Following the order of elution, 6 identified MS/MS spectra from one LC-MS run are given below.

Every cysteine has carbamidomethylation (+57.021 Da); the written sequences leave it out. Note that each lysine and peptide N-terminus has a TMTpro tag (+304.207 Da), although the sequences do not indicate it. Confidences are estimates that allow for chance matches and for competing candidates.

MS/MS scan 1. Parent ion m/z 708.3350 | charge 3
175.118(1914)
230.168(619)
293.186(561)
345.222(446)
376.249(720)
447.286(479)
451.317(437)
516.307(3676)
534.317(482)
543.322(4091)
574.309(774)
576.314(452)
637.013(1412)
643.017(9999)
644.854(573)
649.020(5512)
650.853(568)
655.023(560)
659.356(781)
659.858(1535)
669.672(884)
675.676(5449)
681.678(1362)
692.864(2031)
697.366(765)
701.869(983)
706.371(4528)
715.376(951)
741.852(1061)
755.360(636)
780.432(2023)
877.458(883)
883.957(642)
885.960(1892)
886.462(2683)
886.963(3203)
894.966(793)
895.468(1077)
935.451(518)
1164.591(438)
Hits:
1) AAS[+79.9663]PYSQRPAS[+79.9663]PTAVR - 0.99
Modifications: phosphorylation on S3 and phosphorylation on S11
Fragment annotation:
175.118(1914) y1
230.168(619) none
293.186(561) none
345.222(446) y3
376.249(720) b1
447.286(479) b2
451.317(437) none
516.307(3676) b3-98
534.317(482) none
543.322(4091) y5
574.309(774) b8-98^2
576.314(452) y11-98^2
637.013(1412) none
643.017(9999) none
644.854(573) none
649.020(5512) none
650.853(568) none
655.023(560) none
659.356(781) none
659.858(1535) none
669.672(884) none
675.676(5449) p-98^3
681.678(1362) none
692.864(2031) none
697.366(765) none
701.869(983) none
706.371(4528) y13-98^2
715.376(951) none
741.852(1061) b11-98^2
755.360(636) y13^2
780.432(2023) y8-98
877.458(883) none
883.957(642) none
885.960(1892) none
886.462(2683) none
886.963(3203) none
894.966(793) none
895.468(1077) none
935.451(518) none
1164.591(438) none

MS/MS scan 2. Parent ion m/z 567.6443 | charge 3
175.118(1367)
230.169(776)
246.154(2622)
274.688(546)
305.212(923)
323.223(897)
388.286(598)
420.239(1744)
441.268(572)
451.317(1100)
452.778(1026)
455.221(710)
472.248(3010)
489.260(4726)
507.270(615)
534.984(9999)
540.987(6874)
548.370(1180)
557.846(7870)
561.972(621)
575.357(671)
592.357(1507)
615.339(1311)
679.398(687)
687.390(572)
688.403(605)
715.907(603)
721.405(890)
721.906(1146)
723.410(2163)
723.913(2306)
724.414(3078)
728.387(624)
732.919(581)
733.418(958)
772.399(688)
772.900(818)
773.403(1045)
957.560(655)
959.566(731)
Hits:
1) DS[+79.9663]PLKPEAR - 0.99
Modifications: phosphorylation on S2
Fragment annotation:
175.118(1367) y1
230.169(776) none
246.154(2622) y2
274.688(546) none
305.212(923) tag ion
323.223(897) none
388.286(598) none
420.239(1744) b1
441.268(572) none
451.317(1100) none
452.778(1026) y5^2
455.221(710) y4-17
472.248(3010) y4
489.260(4726) b2-98
507.270(615) none
534.984(9999) p-98^3
540.987(6874) none
548.370(1180) none
557.846(7870) y7^2
561.972(621) p-17^3
575.357(671) none
592.357(1507) y8-98^2
615.339(1311) b5^2
679.398(687) b7-98^2
687.390(572) none
688.403(605) none
715.907(603) none
721.405(890) none
721.906(1146) none
723.410(2163) none
723.913(2306) none
724.414(3078) none
728.387(624) b7^2
732.919(581) none
733.418(958) none
772.399(688) none
772.900(818) none
773.403(1045) none
957.560(655) none
959.566(731) none

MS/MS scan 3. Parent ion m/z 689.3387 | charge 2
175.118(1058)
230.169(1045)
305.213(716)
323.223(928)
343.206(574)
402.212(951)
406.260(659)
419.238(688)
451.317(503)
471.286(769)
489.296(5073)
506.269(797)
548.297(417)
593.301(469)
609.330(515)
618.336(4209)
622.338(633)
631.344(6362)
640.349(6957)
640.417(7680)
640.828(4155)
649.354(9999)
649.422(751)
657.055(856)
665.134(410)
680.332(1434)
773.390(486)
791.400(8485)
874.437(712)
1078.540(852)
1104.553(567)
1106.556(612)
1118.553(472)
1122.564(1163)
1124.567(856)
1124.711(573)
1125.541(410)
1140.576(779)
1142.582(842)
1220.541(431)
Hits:
1) TT[+79.9663]PTSSPFR - 0.99
Modifications: phosphorylation on T2
Fragment annotation:
175.118(1058) y1
230.169(1045) none
305.213(716) tag ion
323.223(928) none
343.206(574) none
402.212(951) y3-17
406.260(659) b1
419.238(688) y3
451.317(503) none
471.286(769) none
489.296(5073) b2-98
506.269(797) y4
548.297(417) none
593.301(469) y5
609.330(515) none
618.336(4209) none
622.338(633) none
631.344(6362) none
640.349(6957) p-98^2
640.417(7680) none
640.828(4155) none
649.354(9999) none
649.422(751) none
657.055(856) none
665.134(410) none
680.332(1434) p-18^2
773.390(486) y7-18
791.400(8485) y7
874.437(712) y8-98
1078.540(852) none
1104.553(567) none
1106.556(612) none
1118.553(472) none
1122.564(1163) none
1124.567(856) none
1124.711(573) none
1125.541(410) none
1140.576(779) none
1142.582(842) none
1220.541(431) none

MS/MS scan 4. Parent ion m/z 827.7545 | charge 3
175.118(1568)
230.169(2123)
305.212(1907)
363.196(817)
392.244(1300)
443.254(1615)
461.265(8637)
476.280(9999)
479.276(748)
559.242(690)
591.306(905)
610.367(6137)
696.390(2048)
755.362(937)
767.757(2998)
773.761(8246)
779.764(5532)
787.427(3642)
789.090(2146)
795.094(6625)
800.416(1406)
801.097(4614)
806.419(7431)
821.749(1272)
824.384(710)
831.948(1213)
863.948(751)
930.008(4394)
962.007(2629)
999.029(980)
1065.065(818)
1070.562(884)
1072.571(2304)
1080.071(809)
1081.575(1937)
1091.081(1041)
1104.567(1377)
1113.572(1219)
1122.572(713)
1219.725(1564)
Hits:
1) SS[+79.9663]PVSGTM[+15.9949]DKPVDLSTR - 0.99
Modifications: phosphorylation on S2 and oxidation on M8
Fragment annotation:
175.118(1568) y1
230.169(2123) none
305.212(1907) tag ion
363.196(817) y3
392.244(1300) b1
443.254(1615) none
461.265(8637) b2-98
476.280(9999) y4
479.276(748) none
559.242(690) b2
591.306(905) y5
610.367(6137) y8^2
696.390(2048) none
755.362(937) b4
767.757(2998) none
773.761(8246) none
779.764(5532) none
787.427(3642) y7
789.090(2146) none
795.094(6625) p-98^3
800.416(1406) none
801.097(4614) none
806.419(7431) p-64^3
821.749(1272) p-18^3
824.384(710) b5-18
831.948(1213) y13-64^2
863.948(751) y13^2
930.008(4394) y15-64^2
962.007(2629) y15^2
999.029(980) none
1065.065(818) none
1070.562(884) none
1072.571(2304) none
1080.071(809) none
1081.575(1937) none
1091.081(1041) none
1104.567(1377) none
1113.572(1219) none
1122.572(713) none
1219.725(1564) y8

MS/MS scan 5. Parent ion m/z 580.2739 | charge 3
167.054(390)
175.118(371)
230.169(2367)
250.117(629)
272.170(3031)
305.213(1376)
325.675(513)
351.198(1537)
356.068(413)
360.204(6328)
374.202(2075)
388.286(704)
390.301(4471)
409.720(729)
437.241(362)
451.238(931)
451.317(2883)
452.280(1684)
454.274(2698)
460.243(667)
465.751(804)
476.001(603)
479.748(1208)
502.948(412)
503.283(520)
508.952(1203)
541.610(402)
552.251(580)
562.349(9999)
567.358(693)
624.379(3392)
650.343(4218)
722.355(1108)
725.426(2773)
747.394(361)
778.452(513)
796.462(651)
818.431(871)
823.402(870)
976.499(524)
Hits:
1) FES[+79.9663]PATGILS[+79.9663]PR - 0.95
Modifications: phosphorylation on S3 and phosphorylation on S10
Fragment annotation:
167.054(390) none
175.118(371) y1
230.169(2367) none
250.117(629) none
272.170(3031) y2
305.213(1376) tag ion
325.675(513) none
351.198(1537) none
356.068(413) none
360.204(6328) none
374.202(2075) none
388.286(704) none
390.301(4471) none
409.720(729) none
437.241(362) none
451.238(931) none
451.317(2883) none
452.280(1684) b1
454.274(2698) y4-98
460.243(667) none
465.751(804) none
476.001(603) none
479.748(1208) none
502.948(412) none
503.283(520) none
508.952(1203) none
541.610(402) none
552.251(580) y4
562.349(9999) none
567.358(693) y5-98
624.379(3392) y6-98
650.343(4218) b3-98
722.355(1108) y6
725.426(2773) y7-98
747.394(361) b4-98
778.452(513) none
796.462(651) y8-98
818.431(871) b5-98
823.402(870) y7
976.499(524) b7-98

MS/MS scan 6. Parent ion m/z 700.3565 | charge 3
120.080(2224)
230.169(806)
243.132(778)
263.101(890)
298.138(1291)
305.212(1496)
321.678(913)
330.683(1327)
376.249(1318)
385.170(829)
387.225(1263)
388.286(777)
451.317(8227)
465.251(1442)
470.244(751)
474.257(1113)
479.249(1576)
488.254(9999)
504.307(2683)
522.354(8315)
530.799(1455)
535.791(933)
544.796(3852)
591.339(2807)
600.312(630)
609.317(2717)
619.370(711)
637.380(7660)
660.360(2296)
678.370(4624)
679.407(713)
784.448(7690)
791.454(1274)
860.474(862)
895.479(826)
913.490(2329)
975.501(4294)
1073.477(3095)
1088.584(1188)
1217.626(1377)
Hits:
1) AQSSLS[+79.9663]DLEFDAK - 0.95
Modifications: phosphorylation on S6
Fragment annotation:
120.080(2224) immonium F
230.169(806) none
243.132(778) int(LE)
263.101(890) int(FD)
298.138(1291) none
305.212(1496) tag ion
321.678(913) none
330.683(1327) none
376.249(1318) b1
385.170(829) none
387.225(1263) none
388.286(777) none
451.317(8227) y1
465.251(1442) none
470.244(751) none
474.257(1113) none
479.249(1576) none
488.254(9999) none
504.307(2683) b2
522.354(8315) y2
530.799(1455) none
535.791(933) none
544.796(3852) none
591.339(2807) b3
600.312(630) none
609.317(2717) none
619.370(711) y3-18
637.380(7660) y3
660.360(2296) b4-18
678.370(4624) b4
679.407(713) none
784.448(7690) y4
791.454(1274) b5
860.474(862) b6-98
895.479(826) y5-18
913.490(2329) y5
975.501(4294) b7-98
1073.477(3095) b7
1088.584(1188) b8-98
1217.626(1377) b9-98

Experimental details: Phosphoproteomics runs (pSer/pThr/pTyr) of TMT-labelled multiplexed samples, acquired in several TMT batches, each fractionated before LC-MS. TMT-labelled peptides enriched for phosphopeptides (pS/pT/pY), fractionated, analysed by LC-MS with a 180 min gradient. Recorded for this sample: fraction: 6. enzyme=trypsin. Fragmentation type: HCD.